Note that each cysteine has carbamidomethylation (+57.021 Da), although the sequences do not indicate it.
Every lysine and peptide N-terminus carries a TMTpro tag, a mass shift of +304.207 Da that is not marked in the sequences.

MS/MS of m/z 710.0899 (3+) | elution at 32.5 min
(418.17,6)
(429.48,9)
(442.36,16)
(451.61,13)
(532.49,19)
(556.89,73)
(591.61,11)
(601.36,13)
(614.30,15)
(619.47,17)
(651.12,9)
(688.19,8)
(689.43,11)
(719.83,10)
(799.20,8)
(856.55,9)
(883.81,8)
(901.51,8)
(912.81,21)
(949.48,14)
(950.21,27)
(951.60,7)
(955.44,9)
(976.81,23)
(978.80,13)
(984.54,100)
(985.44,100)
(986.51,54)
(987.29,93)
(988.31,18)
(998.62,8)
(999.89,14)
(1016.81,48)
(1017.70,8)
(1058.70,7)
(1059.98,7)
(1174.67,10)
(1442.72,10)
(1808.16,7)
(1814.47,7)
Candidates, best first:
- GGLSPANDTGAKK (confident, 99%)
Intensity explained: 30%
Cleavages seen: 6 of 12
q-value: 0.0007
Taxon: Homo sapiens
Precursor neutral mass: 2127.248 Da
Order not fixed by the main ion series: G1-L3, P5-N7, T9-G10
Fragment annotation:
(418.17,6) <unassigned>
(429.48,9) <unassigned>
(442.36,16) <unassigned>
(451.61,13) <b7²⁺ or y1>
(532.49,19) <b3>
(556.89,73) <y5²⁺>
(591.61,11) <a4>
(601.36,13) <b4-H2O>
(614.30,15) <y6²⁺ or b11-H2O²⁺>
(619.47,17) <b4>
(651.12,9) <unassigned>
(688.19,8) <unassigned>
(689.43,11) <unassigned>
(719.83,10) <unassigned>
(799.20,8) <y10²⁺>
(856.55,9) <unassigned>
(883.81,8) <y2>
(901.51,8) <b7>
(912.81,21) <unassigned>
(949.48,14) <unassigned>
(950.21,27) <unassigned>
(951.60,7) <unassigned>
(955.44,9) <unassigned>
(976.81,23) <unassigned>
(978.80,13) <unassigned>
(984.54,100) <unassigned>
(985.44,100) <unassigned>
(986.51,54) <unassigned>
(987.29,93) <unassigned>
(988.31,18) <unassigned>
(998.62,8) <b8-H2O>
(999.89,14) <unassigned>
(1016.81,48) <b8>
(1017.70,8) <b8 M+1>
(1058.70,7) <unassigned>
(1059.98,7) <unassigned>
(1174.67,10) <b10>
(1442.72,10) <unassigned>
(1808.16,7) <unassigned>
(1814.47,7) <unassigned>

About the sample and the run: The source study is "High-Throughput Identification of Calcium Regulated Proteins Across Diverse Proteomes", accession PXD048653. The sample was obtained from Homo sapiens. The sample: strain: HEK293T; material: cell lysate, soluble fraction after heating; treatment: thermal gradient 42-62 °C (PISA). Proteins were proteolysed with trypsin. MS instrument: Orbitrap Eclipse | fragmentation: CID. Expect fragment mass errors of up to 0.5 m/z.